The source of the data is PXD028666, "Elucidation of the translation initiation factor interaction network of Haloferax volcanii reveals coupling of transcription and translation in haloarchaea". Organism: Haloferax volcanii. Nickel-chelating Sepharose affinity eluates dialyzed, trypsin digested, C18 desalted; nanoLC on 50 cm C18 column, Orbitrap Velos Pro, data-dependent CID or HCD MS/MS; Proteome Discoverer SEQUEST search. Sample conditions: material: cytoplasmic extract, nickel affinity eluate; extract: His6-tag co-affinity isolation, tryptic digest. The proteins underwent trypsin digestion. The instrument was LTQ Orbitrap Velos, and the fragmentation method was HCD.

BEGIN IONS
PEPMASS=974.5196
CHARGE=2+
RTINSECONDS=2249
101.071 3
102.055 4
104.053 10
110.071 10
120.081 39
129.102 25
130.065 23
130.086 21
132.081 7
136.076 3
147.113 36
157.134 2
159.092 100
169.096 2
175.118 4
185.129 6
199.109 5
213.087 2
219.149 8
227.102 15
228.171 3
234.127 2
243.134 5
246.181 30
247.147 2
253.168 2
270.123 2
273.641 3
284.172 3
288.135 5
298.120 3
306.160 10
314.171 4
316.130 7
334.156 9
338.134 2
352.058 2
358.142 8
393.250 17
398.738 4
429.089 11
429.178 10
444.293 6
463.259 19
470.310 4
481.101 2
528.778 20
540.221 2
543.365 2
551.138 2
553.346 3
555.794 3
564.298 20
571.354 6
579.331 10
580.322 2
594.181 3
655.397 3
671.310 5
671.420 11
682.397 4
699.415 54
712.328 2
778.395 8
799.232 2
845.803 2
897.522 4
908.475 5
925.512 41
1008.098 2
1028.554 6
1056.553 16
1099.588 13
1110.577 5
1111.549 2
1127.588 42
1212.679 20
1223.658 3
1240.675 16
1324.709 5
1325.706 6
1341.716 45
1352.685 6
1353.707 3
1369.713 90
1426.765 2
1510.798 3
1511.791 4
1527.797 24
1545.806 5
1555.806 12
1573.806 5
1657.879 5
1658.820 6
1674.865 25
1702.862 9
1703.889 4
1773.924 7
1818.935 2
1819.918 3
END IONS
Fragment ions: y1 at 147.11, y2 at 246.18, y3 at 393.25, y4 at 579.33, b4 at 470.31, b5 at 571.35, b6 at 699.42, b8 at 925.51, b8 2+ at 463.26, b9 at 1056.55, b9 2+ at 528.78, b10 at 1127.59, b10 2+ at 564.30, b11 at 1240.68, b12 at 1369.71, b13 at 1555.81, b13 2+ at 778.40, b14 at 1702.86, y1-H2O at 129.10, y1-NH3 at 130.09, y2-H2O at 228.17, y13-H2O at 1573.81, y15-H2O at 1773.92, b2-NH3 at 253.17, b5-H2O at 553.35, b8-NH3 at 908.48, b11-NH3 at 1223.66, b12-NH3 at 1352.69, a5 at 543.37, a6 at 671.42, a8 at 897.52, a9 at 1028.55, a10 at 1099.59, a11 at 1212.68, a12 at 1341.72, a13 at 1527.80, a14 at 1674.87, internal AL-CO at 157.13, internal AL at 185.13, internal PE-CO at 199.11, internal FV-CO at 219.15, internal PE at 227.10, internal LE at 243.13, internal FV at 247.15, internal EW-CO at 288.14, internal EW-H2O at 298.12, internal WF-CO at 306.16, internal ALE at 314.17, internal EW at 316.13, internal WF at 334.16, internal PEM at 358.14, internal PEMA at 429.18, internal PEMALE at 671.31, Imm-Q at 101.07, Imm-E at 102.06, Imm-M at 104.05, Imm-F at 120.08, Imm-W at 159.09
Match: RLSLTQPEMALEWFVK (prob. 99%)
Modifications: none
Formula: C90H142N22O24S
Error: -2.1 ppm
Cleavage: one end was not made by the enzyme